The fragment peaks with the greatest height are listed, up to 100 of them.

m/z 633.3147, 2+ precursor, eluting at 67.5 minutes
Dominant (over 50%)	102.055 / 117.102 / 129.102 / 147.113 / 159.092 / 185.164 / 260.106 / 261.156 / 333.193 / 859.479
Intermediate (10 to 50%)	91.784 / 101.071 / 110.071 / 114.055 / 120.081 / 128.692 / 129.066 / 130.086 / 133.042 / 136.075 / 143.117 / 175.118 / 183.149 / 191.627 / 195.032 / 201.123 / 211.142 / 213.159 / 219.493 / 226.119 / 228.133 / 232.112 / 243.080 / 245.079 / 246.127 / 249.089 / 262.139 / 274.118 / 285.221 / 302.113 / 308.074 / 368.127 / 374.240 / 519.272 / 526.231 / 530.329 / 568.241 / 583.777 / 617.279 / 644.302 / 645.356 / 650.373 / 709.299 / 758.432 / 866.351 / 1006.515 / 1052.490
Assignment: VC(+57.02)M(+15.99)TLDGVLNK - 0.99
Modifications: carbamidomethylation on C2 and oxidation on M3 | Theoretical neutral mass: 1264.6155 Da | Intensity explained: 35% | Bonds covered: 9 of 10 | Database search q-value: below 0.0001 | From protein: L-dopachrome tautomerase (Dct, P29812) | Residues: 28-38 | Neutral mass: 1264.615 Da
Ions assigned:
y1-H2O: 129.102
y1-NH3: 130.086
immonium C(cam): 133.042
y1: 147.113
a2: 232.112
b2: 260.106
y2: 261.156
y3: 374.240
y5: 530.329
y10 2+: 583.777
y6: 645.356
y7: 758.432
y8: 859.479
y9: 1006.515

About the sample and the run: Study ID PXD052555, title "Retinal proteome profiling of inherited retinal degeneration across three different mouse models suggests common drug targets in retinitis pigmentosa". Sample: Mus musculus. Experimental condition: material: retina; genotype: Pde6b rd10 homozygous; health: retinitis pigmentosa model; time: postnatal day 38; setting: dark rearing to postnatal day 28, then cyclic light rearing for 9 days; sex: female. The digest was prepared with trypsin. Spectra from Q Exactive, fragmentation method HCD.